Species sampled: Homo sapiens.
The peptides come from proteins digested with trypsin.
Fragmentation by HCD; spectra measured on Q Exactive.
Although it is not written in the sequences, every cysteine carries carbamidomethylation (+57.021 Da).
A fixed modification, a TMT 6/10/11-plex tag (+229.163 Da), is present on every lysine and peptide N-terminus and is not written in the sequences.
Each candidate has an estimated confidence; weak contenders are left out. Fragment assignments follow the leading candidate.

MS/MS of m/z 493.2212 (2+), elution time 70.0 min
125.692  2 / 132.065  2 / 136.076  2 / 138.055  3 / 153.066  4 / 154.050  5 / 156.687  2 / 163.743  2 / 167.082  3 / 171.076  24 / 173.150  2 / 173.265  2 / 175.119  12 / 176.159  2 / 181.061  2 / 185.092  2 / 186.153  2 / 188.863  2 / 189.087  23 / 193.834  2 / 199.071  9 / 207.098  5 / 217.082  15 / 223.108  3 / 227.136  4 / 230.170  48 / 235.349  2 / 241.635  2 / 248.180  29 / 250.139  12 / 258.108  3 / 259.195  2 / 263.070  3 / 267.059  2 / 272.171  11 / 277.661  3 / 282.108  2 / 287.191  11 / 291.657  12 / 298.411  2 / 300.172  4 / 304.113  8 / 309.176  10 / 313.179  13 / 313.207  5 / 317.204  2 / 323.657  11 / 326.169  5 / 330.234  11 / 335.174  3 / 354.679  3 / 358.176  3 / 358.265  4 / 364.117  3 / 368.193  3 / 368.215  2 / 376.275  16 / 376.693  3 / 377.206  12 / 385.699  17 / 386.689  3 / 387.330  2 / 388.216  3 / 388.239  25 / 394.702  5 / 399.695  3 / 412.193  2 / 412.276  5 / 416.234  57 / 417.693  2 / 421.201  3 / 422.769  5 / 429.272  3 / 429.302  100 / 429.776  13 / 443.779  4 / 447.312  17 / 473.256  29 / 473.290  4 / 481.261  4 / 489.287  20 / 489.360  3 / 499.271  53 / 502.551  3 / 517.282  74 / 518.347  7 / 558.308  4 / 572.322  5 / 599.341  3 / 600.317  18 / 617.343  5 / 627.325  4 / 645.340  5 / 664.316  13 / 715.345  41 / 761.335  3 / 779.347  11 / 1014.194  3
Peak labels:
ion	m/z
y2	207.098
b1	287.191
b2	416.234
b3	517.282
b4	664.316
b5	779.347
y2-H2O	189.087
y3-H2O	304.113
b3-H2O	499.271
b4-CH4SO	600.317
b5-CH4SO	715.345
b5-H2O	761.335
a1	259.195
a2	388.239
a3	489.287
int TM(ox)D	364.117
whole tag	230.170
Rank 1: GETM(ox)DTS
Probability: 0.95
Mods: oxidation on M4; Chemical formula: C35[13C]4H65N8[15N]O18S; Error: +0.6 ppm; Explained intensity: 42%; Bonds covered: 5 of 6; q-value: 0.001; From protein: RuvB-like 2 (RUVBL2, Q9Y230); Observed mass: 984.428 Da